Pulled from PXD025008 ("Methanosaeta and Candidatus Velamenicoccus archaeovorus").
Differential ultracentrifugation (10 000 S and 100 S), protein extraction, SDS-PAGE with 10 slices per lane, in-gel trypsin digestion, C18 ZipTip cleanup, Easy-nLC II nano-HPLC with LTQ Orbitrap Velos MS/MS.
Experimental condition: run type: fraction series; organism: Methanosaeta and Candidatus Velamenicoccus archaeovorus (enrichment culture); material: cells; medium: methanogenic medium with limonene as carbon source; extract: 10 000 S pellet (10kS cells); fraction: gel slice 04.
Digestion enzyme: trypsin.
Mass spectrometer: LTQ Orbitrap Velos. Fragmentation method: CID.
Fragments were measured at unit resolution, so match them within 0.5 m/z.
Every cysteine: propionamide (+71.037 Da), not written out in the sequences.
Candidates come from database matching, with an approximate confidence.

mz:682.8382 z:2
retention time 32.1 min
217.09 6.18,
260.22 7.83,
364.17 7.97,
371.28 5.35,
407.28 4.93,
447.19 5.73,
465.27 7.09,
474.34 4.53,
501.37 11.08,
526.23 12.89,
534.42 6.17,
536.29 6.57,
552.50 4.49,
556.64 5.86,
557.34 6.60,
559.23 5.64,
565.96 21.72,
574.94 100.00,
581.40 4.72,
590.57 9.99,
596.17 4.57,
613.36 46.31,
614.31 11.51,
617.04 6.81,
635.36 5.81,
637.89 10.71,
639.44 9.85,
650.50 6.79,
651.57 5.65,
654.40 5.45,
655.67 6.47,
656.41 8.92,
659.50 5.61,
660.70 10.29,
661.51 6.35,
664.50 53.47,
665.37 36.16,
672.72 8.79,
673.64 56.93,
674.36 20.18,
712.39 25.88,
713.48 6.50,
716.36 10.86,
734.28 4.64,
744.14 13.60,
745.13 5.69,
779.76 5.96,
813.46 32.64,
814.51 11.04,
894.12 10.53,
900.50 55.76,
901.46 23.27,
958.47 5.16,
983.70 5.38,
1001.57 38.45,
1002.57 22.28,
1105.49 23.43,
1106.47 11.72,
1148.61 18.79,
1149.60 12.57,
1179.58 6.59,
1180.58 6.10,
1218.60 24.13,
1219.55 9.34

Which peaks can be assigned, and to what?
260.22 y2 +LK, 526.23 y4 +HE, 613.36 y5 +S, 712.39 y6 +V, 813.46 y7 +T, 407.28 y7^2+, 900.50 y8 +S, 1001.57 y9 +T, 501.37 y9^2+, 1148.61 y10 +F, 574.94 y10^2+, 639.44 y11^2+ +E, 217.09 b2 +SE, 364.17 b3 +F, 465.27 b4 +T, 1105.49 b10, 1218.60 b11 +L, 371.28 y3-H2O, 565.96 y10-H2O^2+, 447.19 b4-H2O, 635.36 b6-H2O, 734.28 b7-H2O, 958.47 b9-H2O, 673.64 prec-H2O^2+, 614.31 y5 13C, 713.48 y6 13C, 814.51 y7 13C, 901.46 y8 13C, 1002.57 y9 13C, 1106.47 b10 13C, 1149.60 y10 13C, 1219.55 b11 13C

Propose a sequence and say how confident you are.
SEFTSTVSHELK
Assignment confidence: confident

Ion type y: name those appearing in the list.
y2, y4, y5, y6, y7, y8, y9, y10 and y11.